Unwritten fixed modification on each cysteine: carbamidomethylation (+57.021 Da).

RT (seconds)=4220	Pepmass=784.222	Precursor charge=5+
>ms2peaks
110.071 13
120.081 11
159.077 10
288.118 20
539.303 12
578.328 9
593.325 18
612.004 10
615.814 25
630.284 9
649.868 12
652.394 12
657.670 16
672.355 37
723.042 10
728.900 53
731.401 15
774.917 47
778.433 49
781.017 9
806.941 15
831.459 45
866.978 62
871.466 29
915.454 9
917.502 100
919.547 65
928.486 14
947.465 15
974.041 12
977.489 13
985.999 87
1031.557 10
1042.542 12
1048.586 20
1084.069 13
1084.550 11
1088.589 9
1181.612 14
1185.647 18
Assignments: {"y4": 539.303, "y5 +L": 652.394, "y8 +PAV": 919.547, "y9 +E": 1048.586, "y10 +H": 1185.647, "y10++": 593.325, "y11++ +L": 649.868, "y12++ +Y": 731.401, "y13++ +S": 774.917, "y14++ +L": 831.459, "y15++ +A": 866.978, "y16++ +T": 917.502, "y16+++": 612.004, "y17++ +L": 974.041, "y18++ +D": 1031.557, "y19++ +N": 1088.589, "y21++ +GE": 1181.612, "b2 +TG": 159.077, "b3 +E": 288.118, "b11++": 615.814, "b12++ +I": 672.355, "b13++ +L": 728.900, "b14++ +V": 778.433, "b15++ +G": 806.941, "b16++ +E": 871.466, "b17++ +N": 928.486, "b18++ +D": 985.999, "b18+++": 657.670, "b19++ +L": 1042.542, "b18-NH3++": 977.489, "b20-H2O++": 1084.069, "b20-NH3++": 1084.550, "imm H": 110.071}
Candidates, best first:
#1 TGELPHLRNPDILVGENDLTALSYLHEPAVLHNLR | 99%
PTMs: none; Formula: C174H278N50O53; Share of listed intensity explained: 93%; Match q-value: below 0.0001

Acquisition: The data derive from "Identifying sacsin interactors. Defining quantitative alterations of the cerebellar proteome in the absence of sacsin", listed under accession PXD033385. Organisms in this study: Homo sapiens and Mus musculus. Recorded for this sample: strain: C57BL/6; material: cerebellum; genotype: wild type; extract: whole tissue lysate (8 M urea); method: Orbitrap Exploris 480. The protease used was trypsin. For these spectra the fragmentation method was HCD.